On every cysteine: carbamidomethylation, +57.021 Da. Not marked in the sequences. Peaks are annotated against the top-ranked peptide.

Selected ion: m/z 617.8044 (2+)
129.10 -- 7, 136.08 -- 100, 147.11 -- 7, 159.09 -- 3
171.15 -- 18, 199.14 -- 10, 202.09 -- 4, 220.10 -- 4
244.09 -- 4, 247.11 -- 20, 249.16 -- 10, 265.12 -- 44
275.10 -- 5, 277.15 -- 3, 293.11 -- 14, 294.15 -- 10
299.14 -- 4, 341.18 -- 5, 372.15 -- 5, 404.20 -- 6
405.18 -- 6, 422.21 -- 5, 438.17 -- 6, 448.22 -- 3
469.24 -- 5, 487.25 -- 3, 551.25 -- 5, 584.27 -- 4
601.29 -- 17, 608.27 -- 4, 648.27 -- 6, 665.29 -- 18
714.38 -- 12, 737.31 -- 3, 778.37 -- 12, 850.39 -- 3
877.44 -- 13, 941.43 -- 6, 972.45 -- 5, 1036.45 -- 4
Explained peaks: 147.11 y1 +K | 422.21 y3 +M(+15.99)Q | 608.27 y5 +AD | 737.31 y6 +E | 850.39 y7 +I | 1036.45 y9 +AD | 199.14 b2 +VV | 129.10 y1-H2O | 404.20 y3-H2O | 405.18 y3-NH3 | 171.15 a2
Peptide: VVADIEADM(+15.99)QK
Posterior probability: 85%
Error: +2.5 ppm
Share of listed intensity explained: 17%
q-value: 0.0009

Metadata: The enzyme used for digestion was trypsin. Instrument used: Q Exactive. Fragmentation used: HCD.